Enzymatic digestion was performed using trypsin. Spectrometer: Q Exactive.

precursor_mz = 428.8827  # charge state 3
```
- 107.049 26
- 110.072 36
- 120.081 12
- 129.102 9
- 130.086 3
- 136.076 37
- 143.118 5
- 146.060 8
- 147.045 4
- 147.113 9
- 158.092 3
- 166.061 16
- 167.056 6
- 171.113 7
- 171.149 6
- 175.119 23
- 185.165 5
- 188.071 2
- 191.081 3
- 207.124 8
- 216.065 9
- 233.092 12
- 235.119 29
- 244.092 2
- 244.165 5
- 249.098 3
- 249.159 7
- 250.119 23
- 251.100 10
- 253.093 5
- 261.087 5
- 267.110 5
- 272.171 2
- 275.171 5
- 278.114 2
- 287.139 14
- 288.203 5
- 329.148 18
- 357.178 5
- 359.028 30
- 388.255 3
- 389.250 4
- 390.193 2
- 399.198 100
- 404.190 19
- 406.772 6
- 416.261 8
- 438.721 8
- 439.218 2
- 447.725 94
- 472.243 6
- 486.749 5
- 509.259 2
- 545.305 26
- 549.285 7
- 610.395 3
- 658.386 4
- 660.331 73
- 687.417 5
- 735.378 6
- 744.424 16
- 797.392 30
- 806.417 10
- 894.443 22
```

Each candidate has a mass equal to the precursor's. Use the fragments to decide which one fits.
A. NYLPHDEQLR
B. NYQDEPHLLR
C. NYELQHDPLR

Pick A, NYLPHDEQLR. Compare the matched b and y ions: 10 for A, 3 for B and 3 for C.

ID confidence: 99%
Annotated peaks: y1 +R at 175.119; y2 +L at 288.203; y3 +Q at 416.261; y4 +E at 545.305; y5 +D at 660.331; y6 +H at 797.392; y6^2 at 399.198; y7 +P at 894.443; y7^2 at 447.725; b2 +NY at 278.114; y1-NH3 at 158.092; y6-H2O^2 at 390.193; y7-H2O^2 at 438.721; b2-NH3 at 261.087; a2 at 250.119; internal PH-CO at 207.124; internal PH at 235.119; internal HD at 253.093; imm. H at 110.072; imm. Y at 136.076